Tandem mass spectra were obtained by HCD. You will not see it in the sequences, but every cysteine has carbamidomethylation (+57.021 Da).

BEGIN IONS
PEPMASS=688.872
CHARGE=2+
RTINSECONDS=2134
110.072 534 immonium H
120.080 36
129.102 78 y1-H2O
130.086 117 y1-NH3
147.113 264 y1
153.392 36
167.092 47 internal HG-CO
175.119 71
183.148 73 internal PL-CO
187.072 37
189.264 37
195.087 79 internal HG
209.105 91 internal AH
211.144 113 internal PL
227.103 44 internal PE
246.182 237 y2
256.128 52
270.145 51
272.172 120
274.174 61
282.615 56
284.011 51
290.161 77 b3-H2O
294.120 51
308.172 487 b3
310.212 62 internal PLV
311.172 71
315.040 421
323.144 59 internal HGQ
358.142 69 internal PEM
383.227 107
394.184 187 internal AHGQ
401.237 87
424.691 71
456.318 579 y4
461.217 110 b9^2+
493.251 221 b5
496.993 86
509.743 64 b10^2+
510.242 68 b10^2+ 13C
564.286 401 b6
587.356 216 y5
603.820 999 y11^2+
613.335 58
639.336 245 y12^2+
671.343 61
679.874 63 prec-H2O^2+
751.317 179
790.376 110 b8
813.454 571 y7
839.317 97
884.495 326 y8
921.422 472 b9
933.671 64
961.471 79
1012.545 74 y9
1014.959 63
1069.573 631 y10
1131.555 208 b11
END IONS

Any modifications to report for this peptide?
No, none to report.

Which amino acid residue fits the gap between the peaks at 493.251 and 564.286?
Between the peaks lies a gap of 71.035, matching alanine (A), for which the residue mass is 71.037.

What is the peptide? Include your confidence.
* VAHGQAPEMPLVK	99%

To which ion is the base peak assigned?
Peak m/z 603.820 -> y11^2+: the last 11 residues (HGQAPEMPLVK), charge 2+.

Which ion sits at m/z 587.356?
The peak at m/z 587.356 is y5: the last 5 residues (MPLVK), charge 1+.

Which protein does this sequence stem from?
Lysine-rich nucleolar protein 1 (KNOP1, Q1ED39), residues 53 to 65.